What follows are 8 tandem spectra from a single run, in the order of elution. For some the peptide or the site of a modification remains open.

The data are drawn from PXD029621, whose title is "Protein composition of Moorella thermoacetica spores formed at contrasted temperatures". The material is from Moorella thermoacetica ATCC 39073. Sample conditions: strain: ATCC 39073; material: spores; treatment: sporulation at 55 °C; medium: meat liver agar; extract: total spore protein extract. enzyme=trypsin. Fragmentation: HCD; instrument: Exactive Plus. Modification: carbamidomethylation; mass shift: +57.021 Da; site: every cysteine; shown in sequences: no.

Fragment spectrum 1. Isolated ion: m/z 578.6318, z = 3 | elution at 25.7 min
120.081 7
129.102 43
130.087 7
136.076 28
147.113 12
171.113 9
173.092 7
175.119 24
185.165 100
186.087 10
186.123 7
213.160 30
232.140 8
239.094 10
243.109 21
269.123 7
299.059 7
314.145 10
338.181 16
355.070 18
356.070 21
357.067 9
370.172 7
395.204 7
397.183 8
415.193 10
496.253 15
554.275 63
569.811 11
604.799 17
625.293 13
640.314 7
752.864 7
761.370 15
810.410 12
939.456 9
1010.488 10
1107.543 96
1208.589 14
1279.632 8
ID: GQIGEAAAAALLADSGYR [20%]; alternatively LVNNDHHENRTKTR [20%]
Different peptides fit this precursor.
What each peak is under the best match: imm. Y 136.076; y1 175.119; b2 186.087; y2 338.181; y3 395.204

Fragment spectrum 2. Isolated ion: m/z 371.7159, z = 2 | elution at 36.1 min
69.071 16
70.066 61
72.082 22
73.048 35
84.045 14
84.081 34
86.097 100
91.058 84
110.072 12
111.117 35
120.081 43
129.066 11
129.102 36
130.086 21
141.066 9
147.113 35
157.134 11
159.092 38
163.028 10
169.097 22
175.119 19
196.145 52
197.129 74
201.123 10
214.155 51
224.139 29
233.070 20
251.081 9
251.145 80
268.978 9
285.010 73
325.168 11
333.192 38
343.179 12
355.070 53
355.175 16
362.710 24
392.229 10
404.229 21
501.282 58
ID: not identified

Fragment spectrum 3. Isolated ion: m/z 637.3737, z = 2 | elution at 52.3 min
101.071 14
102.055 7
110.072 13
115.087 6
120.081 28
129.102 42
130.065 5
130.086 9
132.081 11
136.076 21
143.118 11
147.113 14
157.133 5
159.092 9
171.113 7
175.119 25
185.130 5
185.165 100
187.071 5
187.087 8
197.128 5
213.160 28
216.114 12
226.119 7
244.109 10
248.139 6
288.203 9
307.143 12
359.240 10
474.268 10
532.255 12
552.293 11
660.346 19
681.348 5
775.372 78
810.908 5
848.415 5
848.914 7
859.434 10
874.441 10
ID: no confident match

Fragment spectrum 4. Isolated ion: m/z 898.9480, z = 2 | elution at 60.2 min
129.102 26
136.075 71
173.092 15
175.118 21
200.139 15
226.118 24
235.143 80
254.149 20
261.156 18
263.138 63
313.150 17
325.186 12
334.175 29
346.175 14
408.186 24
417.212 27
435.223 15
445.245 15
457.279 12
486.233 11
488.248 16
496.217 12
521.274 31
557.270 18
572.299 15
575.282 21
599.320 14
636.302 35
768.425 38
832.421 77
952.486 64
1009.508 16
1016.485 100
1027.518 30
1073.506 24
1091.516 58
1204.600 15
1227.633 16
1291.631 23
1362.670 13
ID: no reliable match

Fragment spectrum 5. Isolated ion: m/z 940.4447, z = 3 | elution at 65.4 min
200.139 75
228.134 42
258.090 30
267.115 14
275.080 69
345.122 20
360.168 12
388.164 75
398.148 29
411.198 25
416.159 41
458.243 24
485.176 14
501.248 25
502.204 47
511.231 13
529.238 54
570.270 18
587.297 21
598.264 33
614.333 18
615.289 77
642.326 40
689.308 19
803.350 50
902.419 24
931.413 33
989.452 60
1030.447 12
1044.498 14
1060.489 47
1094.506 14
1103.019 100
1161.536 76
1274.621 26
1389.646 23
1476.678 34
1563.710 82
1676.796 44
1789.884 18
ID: unidentified

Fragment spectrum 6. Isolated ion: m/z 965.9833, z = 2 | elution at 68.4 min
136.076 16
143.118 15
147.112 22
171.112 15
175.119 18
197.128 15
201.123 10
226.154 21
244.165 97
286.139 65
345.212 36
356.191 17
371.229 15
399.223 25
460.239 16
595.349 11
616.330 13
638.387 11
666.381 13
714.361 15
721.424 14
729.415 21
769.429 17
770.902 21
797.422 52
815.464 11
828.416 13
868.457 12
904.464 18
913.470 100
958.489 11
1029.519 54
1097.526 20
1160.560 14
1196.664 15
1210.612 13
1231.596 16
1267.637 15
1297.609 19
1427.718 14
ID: none found

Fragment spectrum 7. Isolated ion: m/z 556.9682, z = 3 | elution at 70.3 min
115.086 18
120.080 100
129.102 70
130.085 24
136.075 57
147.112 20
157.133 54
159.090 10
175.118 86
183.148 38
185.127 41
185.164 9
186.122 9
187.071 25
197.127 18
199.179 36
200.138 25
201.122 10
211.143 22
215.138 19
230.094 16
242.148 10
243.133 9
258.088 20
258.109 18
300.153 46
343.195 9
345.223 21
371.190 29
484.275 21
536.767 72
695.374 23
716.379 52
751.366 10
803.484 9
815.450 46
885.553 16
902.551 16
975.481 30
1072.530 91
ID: no peptide assigned

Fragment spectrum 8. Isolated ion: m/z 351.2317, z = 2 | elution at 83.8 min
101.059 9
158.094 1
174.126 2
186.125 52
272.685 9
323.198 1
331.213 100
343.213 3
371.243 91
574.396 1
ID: no confident match